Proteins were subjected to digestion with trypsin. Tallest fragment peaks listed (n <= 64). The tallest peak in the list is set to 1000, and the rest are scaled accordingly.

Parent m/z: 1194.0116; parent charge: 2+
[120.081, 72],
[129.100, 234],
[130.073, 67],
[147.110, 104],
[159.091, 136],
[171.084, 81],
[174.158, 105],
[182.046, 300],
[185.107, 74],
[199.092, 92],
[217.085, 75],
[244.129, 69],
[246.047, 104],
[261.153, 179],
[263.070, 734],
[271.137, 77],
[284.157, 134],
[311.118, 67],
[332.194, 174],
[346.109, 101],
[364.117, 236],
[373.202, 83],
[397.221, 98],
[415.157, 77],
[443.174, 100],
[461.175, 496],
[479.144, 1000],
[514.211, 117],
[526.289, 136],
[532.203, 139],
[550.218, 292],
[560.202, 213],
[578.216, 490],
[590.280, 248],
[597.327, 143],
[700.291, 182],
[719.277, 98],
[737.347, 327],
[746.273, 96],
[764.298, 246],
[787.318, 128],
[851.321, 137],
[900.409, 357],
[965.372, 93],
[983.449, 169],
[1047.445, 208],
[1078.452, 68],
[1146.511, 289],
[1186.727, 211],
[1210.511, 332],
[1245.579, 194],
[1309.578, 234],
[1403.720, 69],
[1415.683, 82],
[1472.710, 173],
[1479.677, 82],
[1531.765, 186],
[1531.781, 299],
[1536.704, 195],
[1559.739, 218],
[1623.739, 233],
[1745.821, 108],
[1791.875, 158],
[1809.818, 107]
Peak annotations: y_2 (261.153) | y_3 (332.194) | y_5 (590.280) | y_6 (737.347) | y_7 (900.409) | y_8 (1047.445) | y_9 (1210.511) | y_10 (1309.578) | y_12 (1479.677) | y_13 (1536.704) | y_14 (1623.739) | y_15 (1809.818) | b_2 (263.070) | b_3 (364.117) | b_4 (479.144) | b_5 (578.216) | b_6 (764.298) | b_7 (851.321) | b_9 (965.372) | b_10 (1078.452) | y_2-NH3 (244.129) | y_8-CH4SO (983.449) | y_9-CH4SO (1146.511) | y_10-CH4SO (1245.579) | y_12-CH4SO (1415.683) | y_13-CH4SO (1472.710) | y_14-CH4SO (1559.739) | y_15-CH4SO (1745.821) | b_3-H2O (346.109) | b_5-CH4SO (514.211) | b_5-H2O (560.202) | b_6-CH4SO (700.291) | a_5 (550.218) | Imm-F (120.081) | Imm-W (159.091)
Ranked matches:
1. DM(ox)TDVWSGGIVYM(ox)YFEEANK | 0.99
Precursor mass error: -2.0 ppm | Bonds covered: 16 of 19 | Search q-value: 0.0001 | Precursor neutral mass: 2386.009 Da